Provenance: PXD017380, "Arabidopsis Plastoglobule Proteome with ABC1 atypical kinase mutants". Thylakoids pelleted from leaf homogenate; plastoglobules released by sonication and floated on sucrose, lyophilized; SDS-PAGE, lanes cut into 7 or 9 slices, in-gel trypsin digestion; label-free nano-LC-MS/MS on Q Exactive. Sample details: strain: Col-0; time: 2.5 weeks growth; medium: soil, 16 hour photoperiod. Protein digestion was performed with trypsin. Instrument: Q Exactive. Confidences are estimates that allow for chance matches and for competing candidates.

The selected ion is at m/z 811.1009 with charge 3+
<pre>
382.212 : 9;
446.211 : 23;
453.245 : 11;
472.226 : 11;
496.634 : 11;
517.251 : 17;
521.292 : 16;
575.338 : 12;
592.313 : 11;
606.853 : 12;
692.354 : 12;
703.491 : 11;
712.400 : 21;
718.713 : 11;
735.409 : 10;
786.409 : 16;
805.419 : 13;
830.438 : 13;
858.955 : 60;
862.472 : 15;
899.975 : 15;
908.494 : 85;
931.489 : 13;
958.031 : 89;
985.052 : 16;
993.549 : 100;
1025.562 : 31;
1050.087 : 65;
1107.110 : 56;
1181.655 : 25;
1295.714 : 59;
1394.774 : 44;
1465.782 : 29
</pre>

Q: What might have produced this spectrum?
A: M(+15.99)ANLAVVGGHAVNGVAEIHSEIVK
Est. probability: 99%

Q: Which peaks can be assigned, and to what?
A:
382.212 b4-CH4SO
446.211 b4
453.245 b5-CH4SO
517.251 b5
575.338 y5
712.400 y6
805.419 precursor-NH3^3
830.438 y16^2
858.955 y17^2
899.975 y18-NH3^2
908.494 y18^2
958.031 y19^2
993.549 y20^2
1025.562 y9
1050.087 y21^2
1107.110 y22^2
1181.655 y11
1295.714 y12
1394.774 y13
1465.782 y14

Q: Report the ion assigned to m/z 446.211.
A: m/z 446.211 is due to b4, that is, the first 4 residues (MANL), charge 1+.

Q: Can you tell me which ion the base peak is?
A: m/z 993.549: y20^2, the last 20 residues (AVVGGHAVNGVAEIHSEIVK), charge 2+.

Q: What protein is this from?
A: Alpha-glucan phosphorylase 1 (PHS1, Q9LIB2), residues 564 to 587 (shared; other genes: 4).

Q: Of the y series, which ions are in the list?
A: y5, y6, y9, y11, y12, y13, y14, y16, y17, y18, y19, y20, y21 and y22.